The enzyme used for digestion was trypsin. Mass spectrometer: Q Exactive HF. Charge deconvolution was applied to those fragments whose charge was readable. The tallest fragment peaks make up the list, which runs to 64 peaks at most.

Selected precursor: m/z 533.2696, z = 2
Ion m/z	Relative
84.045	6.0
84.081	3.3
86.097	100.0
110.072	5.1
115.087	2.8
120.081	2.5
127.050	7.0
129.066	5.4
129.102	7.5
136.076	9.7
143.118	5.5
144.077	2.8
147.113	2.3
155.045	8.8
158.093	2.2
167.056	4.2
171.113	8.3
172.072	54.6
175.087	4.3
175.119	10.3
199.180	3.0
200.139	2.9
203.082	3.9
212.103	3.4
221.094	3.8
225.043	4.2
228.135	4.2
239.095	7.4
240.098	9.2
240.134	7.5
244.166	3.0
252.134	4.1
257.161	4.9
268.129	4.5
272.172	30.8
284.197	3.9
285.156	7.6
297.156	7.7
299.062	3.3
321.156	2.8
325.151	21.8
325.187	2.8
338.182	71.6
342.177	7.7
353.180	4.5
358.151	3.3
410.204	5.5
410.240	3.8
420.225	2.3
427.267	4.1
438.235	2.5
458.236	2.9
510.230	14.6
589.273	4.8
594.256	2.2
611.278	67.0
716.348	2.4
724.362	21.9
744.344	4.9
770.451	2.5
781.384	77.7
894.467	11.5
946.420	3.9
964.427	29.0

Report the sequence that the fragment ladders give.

The precursor sits at m/z 533.2696 with charge 2+, so the neutral mass is 1064.525 Da.

y series, read from the C-terminus, starting from water plus a proton (19.018):
y1 175.119: +156.101 = R
y2 338.182: +163.063 = Y
y4 510.230: +172.048 = a gap, perhaps D + G
y5 611.278: +101.048 = T
y6 724.362: +113.084 = L/I
y7 781.384: +57.022 = G
y8 894.467: +113.083 = L/I
Intact peptide (MH+) less the final y ion: 171.06 = a gap, perhaps G + N

b series, read from the N-terminus, starting from a proton (1.007):
b2 172.072: +171.065 = a gap, perhaps G + N
b3 285.156: +113.084 = L/I
b4 342.177: +57.021 = G

What the steps support is <gap 171.065>LGLT<gap 172.048>YR; they leave the rest open. L = Leu or Ile.

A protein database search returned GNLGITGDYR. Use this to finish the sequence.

GN weighs 171.064, for the gap of 171.065.
GD weighs 172.048, for the gap of 172.048.
Its calculated mass is 1064.525 Da, and the precursor gives 1064.525.

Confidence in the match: 0.99
Fragment matches: 86.10 [Imm-L/I], 781.38 [y7], 338.18 [y2], 611.28 [y5], 172.07 [b2], 724.36 [y6], 325.15 [b4-17], 510.23 [y4], 894.47 [y8], 175.12 [y1], 136.08 [Imm-Y], 155.05 [b2-17], 171.11 [int. LG], 342.18 [b4], 285.16 [b3], 143.12 [int. LG-28], 257.16 [a3], 268.13 [b3-17], 228.14 [int. NL], 284.20 [int. LGI], 200.14 [int. NL-28], 144.08 [a2], 321.16 [y2-17], 438.24 [b5-17], 158.09 [y1-17], 594.26 [y5-17]